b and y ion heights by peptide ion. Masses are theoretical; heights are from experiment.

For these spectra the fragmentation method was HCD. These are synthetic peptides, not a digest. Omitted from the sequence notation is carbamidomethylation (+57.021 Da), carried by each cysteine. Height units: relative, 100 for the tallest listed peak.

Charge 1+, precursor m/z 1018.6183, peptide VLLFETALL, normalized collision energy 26
213.160 21 b2+
245.186 11 y2+
316.223 2 y3+
326.244 38 b3+
417.271 5 y4+
473.312 15 b4+
546.313 7 y5+
602.355 22 b5+
693.382 5 y6+
703.403 22 b6+
774.440 100 b7+
806.466 2 y7+
887.524 38 b8+

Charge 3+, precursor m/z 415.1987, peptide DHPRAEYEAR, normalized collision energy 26
175.119 5 y1+
246.156 4 y2+
253.093 23 b2+
496.251 100 y8++
538.262 2 y4+
564.781 19 y9++
738.342 4 y6+

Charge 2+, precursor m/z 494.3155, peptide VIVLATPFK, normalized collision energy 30
147.113 6 y1+
213.160 91 b2+
294.181 5 y2+
312.228 18 b3+
338.705 1 y6++
388.239 2 y7++
391.234 85 y3+
425.312 2 b4+
492.282 21 y4+
563.319 34 y5+
676.403 51 y6+
775.471 100 y7+
888.555 5 y8+

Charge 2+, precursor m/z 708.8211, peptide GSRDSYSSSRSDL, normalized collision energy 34
132.102 4 y1+
145.061 4 b2+
247.129 4 y2+
301.162 9 b3+
334.161 2 y3+
416.189 18 b4+
490.262 2 y4+
503.221 3 b5+
542.244 16 b10++
577.294 3 y5+
585.760 5 b11++
636.794 3 y11++
643.274 100 b12++
664.326 9 y6+
666.284 8 b6+
680.310 2 y12++
751.358 16 y7+
753.316 9 b7+
840.348 7 b8+
914.421 10 y8+
927.380 4 b9+
1001.453 19 y9+
1116.480 14 y10+

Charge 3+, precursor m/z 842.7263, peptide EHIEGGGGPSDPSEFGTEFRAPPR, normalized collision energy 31
175.119 2 y1+
267.109 43 b2+
369.224 5 y3+
372.219 3 y6++
380.193 22 b3+
440.262 2 y4+
509.235 7 b4+
566.257 1 b5+
567.247 1 b12++
589.309 3 y10++
623.278 2 b6+
697.347 1 y12++
743.431 2 y6+
745.873 100 y13++
895.429 8 y16++
923.940 6 y17++
952.450 6 y18++
980.961 7 y19++
1009.472 29 y20++
1036.433 3 b11+
1073.993 32 y21++
1130.535 20 y22++
1490.739 3 y13+

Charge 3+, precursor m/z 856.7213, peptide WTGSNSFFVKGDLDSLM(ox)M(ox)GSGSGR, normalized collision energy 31
175.119 16 y1+
232.140 16 y2+
288.134 64 b2+
319.172 15 y3+
345.156 6 b3+
376.194 32 y4+
407.663 37 y8++
432.188 7 b4+
463.226 31 y5+
464.205 21 y9++
507.721 9 y10++
520.247 100 y6+
565.234 5 y11++
667.283 70 y7+
771.848 33 y15++
814.318 50 y8+
821.381 14 b15++
821.382 14 y16++
894.916 12 y17++
927.400 15 b8+
927.402 15 y9+
951.441 18 b17++
968.451 15 y18++
1011.967 8 y19++
1014.434 25 y10+
1026.468 7 b9+
1129.461 23 y11+
1141.015 25 y22++
1191.539 12 y23++
1242.545 10 y12+
1414.594 22 y14+
1542.689 8 y15+

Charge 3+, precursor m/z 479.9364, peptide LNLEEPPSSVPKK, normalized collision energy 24
147.113 4 y1+
186.634 1 y3++
228.134 68 b2+
275.208 1 y2+
279.684 2 y5++
323.200 1 y6++
341.218 10 b3+
371.727 10 y7++
372.261 30 y3+
420.253 100 y8++
470.261 5 b4+
471.329 4 y4+
484.774 15 y9++
549.295 20 y10++
558.361 11 y5+
599.304 15 b5+
605.838 74 y11++
645.393 16 y6+
662.859 37 y12++
696.356 8 b6+
742.446 31 y7+
839.499 43 y8+
967.473 1 b9+
968.541 12 y9+
1097.584 5 y10+

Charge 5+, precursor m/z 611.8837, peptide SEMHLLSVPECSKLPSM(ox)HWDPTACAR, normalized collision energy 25
175.119 2 y1+
217.082 6 b2+
299.636 1 b5++
338.166 9 y6++
356.178 1 b6++
399.694 3 b7++
406.187 4 y3+
449.229 2 b8++
477.224 6 y4+
482.208 2 y12+++
485.181 4 b4+
488.719 1 y8++
557.248 2 y9++
578.271 4 y5+
598.265 7 b5+
644.955 5 y16+++
675.324 22 y6+
685.808 2 b12++
687.969 5 y17+++
711.349 21 b6+
720.320 100 y18+++
722.808 10 y12++
779.350 3 y13++
782.354 8 y20+++
790.351 6 y7+
798.381 22 b7+
897.450 4 b8+
898.440 2 b16++
966.929 3 y16++
1079.977 2 y18++

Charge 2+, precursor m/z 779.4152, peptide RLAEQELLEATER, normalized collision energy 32
175.119 100 y1+
270.192 4 b2+
304.162 8 y2+
341.230 5 b3+
364.190 2 b6++
405.209 6 y3+
420.732 8 b7++
470.272 34 b4+
476.246 69 y4+
541.796 11 b9++
577.314 4 b10++
598.331 6 b5+
605.289 10 y5+
701.365 5 y12++
718.373 11 y6+
727.373 42 b6+
831.457 32 y7+
840.457 33 b7+
953.541 32 b8+
960.500 9 y8+
1082.584 69 b9+
1088.558 32 y9+
1153.621 19 b10+
1217.601 7 y10+
1254.669 9 b11+
1288.638 18 y11+
1383.711 37 b12+
1401.722 26 y12+

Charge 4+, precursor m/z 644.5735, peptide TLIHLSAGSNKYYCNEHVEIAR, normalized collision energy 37
175.119 87 y1+
215.139 100 b2+
246.156 24 y2+
359.240 23 y3+
465.282 24 b4+
488.283 64 y4+
564.267 18 y9++
578.366 18 b5+
587.351 100 y5+
645.798 25 y10++
724.410 57 y6+
727.330 29 y11++
791.378 20 y12++
793.457 18 b8+
853.453 40 y7+
967.496 47 y8+
999.460 23 y17++
1127.526 36 y9+
1290.590 38 y10+
1453.653 20 y11+

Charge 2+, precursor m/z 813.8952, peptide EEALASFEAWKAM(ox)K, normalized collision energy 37
147.113 12 y1+
259.092 94 b2+
294.148 16 y2+
330.130 100 b3+
365.185 32 y3+
443.214 11 b4+
493.280 39 y4+
513.758 2 y8++
514.251 5 b5+
557.273 4 y9++
592.792 2 y10++
601.283 5 b6+
649.334 1 y11++
679.360 24 y5+
749.374 2 y13++
750.397 20 y6+
879.439 14 y7+
1026.508 12 y8+
1113.540 22 y9+
1184.577 16 y10+
1297.661 1 y11+
1368.698 1 y12+

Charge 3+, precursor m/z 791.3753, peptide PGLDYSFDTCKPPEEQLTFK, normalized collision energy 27
147.113 8 y1+
155.081 30 b2+
268.166 15 b3+
294.181 13 y2+
383.193 48 b4+
395.229 9 y3+
496.258 6 y8++
508.313 3 y4+
544.785 100 y9++
546.256 14 b5+
608.832 8 y10++
633.288 8 b6+
636.372 3 y5+
688.848 2 y11++
691.308 11 b12++
739.371 15 y12++
765.414 5 y6+
780.356 5 b7+
796.885 8 y13++
804.356 2 b14++
868.877 3 b15++
870.419 12 y14++
894.457 2 y7+
895.383 21 b8+
913.935 27 y15++
932.907 4 b16++
989.449 1 b17++
991.509 25 y8+
995.467 34 y16++
1052.980 23 y17++
1088.562 88 y9+
1109.522 14 y18++
1138.033 27 y19++
1156.462 10 b10+
1216.657 3 y10+
1284.557 17 b11+
1376.688 1 y11+
1592.762 1 y13+